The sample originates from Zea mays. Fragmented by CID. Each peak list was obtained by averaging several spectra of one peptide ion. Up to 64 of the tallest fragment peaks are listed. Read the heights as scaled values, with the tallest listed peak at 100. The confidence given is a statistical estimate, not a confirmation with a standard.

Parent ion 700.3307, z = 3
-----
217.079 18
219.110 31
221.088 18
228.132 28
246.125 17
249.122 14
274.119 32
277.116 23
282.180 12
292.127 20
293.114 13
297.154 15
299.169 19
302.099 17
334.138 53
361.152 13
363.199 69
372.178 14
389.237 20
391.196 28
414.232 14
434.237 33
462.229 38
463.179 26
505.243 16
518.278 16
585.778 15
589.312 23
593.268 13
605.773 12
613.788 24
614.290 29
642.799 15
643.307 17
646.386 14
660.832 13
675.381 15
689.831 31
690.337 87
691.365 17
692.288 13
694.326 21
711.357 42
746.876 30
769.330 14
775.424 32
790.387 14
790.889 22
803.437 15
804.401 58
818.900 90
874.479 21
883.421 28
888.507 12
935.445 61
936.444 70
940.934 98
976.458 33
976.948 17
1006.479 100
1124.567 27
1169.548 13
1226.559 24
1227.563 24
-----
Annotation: 646.386: y5, 775.424: y6, 888.507: y7, 660.832: y11^2, 711.357: y12^2, 746.876: y13^2, 790.387: y14^2, 818.900: y15^2, 883.421: y16^2, 940.934: y17^2, 976.458: y18^2, 219.110: b2, 334.138: b3, 463.179: b4, 694.326: precursor-H2O^3, 302.099: int. DEG, 372.178: int. IEE, 790.889: y14^2 13C, 976.948: y18^2 13C
Proposed peptide: FADEGSATTESDIEETLKR
Match confidence: high, 99%
Could also be: none
Modified residues: none
Elemental formula: C87H139N23O37
Calculated monoisotopic mass: 2097.9702 Da
Explained intensity: 33%
Cleavages seen: 11 of 18
Order taken from the database: T9-D12, E15-R19